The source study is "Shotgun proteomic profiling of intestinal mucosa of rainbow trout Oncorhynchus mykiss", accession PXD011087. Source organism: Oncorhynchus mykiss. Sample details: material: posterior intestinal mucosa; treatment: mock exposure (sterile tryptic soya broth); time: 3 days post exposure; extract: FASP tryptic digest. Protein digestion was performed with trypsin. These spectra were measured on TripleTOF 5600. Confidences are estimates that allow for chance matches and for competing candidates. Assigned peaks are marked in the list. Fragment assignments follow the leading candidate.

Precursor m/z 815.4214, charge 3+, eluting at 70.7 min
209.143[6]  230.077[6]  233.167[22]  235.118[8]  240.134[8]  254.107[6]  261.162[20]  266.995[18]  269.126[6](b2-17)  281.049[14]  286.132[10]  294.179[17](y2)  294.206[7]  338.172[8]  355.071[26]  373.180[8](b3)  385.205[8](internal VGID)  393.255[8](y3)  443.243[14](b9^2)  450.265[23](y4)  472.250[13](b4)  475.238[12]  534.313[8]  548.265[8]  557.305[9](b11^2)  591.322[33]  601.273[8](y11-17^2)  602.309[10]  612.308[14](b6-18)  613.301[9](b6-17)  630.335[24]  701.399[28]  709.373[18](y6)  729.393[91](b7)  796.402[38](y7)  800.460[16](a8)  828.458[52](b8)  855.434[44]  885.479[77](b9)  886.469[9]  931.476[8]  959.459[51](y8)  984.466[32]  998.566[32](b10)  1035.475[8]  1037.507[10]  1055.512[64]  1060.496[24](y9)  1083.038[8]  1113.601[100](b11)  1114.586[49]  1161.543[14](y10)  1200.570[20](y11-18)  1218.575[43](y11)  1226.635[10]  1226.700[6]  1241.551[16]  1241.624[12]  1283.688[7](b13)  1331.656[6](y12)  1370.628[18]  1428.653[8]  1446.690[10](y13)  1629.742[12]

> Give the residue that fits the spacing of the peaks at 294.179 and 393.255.
The step is 99.076; valine (V) has residue mass 99.068 and matches it.

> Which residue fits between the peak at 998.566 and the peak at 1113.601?
Between the peaks lies a gap of 115.035, matching aspartate (D), for which the residue mass is 115.027.

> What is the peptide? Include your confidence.
RESVGTVVGIDLGTTYSC[+57.0215]VGVFK
Confidence: 99%

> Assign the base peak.
At m/z 1113.601: b11, corresponding to the first 11 residues (RESVGTVVGID), charge 1+.

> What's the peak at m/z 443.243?
m/z 443.243 represents b9^2, namely the first 9 residues (RESVGTVVG), charge 2+.

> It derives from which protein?
Endoplasmic reticulum chaperone BIP (A0A8C7TUC5), residues 24 to 46 (shared; other genes: 2).